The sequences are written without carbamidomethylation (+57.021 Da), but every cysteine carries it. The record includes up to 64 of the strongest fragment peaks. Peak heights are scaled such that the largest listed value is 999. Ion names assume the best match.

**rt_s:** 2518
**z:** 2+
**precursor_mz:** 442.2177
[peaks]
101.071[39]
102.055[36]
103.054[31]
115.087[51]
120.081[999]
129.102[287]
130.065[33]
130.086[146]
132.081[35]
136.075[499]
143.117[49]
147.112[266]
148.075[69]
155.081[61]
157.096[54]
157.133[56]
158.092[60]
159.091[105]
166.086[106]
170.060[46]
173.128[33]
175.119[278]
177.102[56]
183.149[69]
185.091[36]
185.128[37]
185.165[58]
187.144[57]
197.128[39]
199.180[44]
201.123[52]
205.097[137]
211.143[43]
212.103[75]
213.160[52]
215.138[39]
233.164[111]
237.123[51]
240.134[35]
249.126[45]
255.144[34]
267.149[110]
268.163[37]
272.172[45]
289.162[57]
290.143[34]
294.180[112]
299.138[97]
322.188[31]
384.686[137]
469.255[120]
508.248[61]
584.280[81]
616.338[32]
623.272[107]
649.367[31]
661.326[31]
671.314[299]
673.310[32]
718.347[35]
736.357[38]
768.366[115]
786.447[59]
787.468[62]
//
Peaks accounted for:
* 120.081 = immonium F
* 129.102 = y1-18
* 130.086 = y1-17
* 147.112 = y1
* 736.357 = y6
ID: FN(deam)Q(deam)M(ox)VVK
Probability: 0.25
Neutral mass: 882.421 Da

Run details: The sample originates from Homo sapiens. Sample details: material: dental calculus; extract: EDTA demineralization, FASP tryptic digest. Proteolytic enzyme: trypsin. Spectra were acquired on Q Exactive HF.